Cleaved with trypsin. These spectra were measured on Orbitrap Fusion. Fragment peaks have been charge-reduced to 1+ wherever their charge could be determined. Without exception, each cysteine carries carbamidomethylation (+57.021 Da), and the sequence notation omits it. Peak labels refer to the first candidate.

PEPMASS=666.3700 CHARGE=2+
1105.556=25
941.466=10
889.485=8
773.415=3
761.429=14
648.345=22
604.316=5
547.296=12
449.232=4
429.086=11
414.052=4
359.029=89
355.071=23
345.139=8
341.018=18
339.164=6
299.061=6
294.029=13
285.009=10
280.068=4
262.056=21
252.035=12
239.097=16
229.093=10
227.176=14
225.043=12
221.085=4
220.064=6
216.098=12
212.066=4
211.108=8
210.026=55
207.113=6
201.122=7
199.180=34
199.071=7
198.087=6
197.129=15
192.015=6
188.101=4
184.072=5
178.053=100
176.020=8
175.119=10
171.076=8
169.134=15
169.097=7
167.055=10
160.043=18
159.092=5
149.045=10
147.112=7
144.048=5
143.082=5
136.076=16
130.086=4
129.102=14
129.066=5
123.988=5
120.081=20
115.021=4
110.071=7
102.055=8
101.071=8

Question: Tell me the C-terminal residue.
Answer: Arginine, i.e. R.

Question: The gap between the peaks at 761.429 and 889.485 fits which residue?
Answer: The spacing of 128.056 matches glutamine (Q), whose residue mass is 128.059.

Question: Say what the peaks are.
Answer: 175.119 (y(1)); 547.296 (y(4)); 648.345 (y(5)); 761.429 (y(6)); 889.485 (y(7)); 1105.556 (y(9)); 227.176 (b(2)); 199.180 (a(2)); 101.071 (Q immonium); 102.055 (E immonium); 120.081 (F immonium)

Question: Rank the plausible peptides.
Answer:
1) IISEQITPQFR	firm, 99%

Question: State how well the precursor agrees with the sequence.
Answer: The computed m/z is 666.3695; the error is therefore +0.7 ppm.

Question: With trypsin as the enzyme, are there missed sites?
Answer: Missed cleavages: none.

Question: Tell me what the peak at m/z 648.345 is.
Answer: m/z 648.345 corresponds to y(5), i.e. the last 5 residues (TPQFR), charge 1+.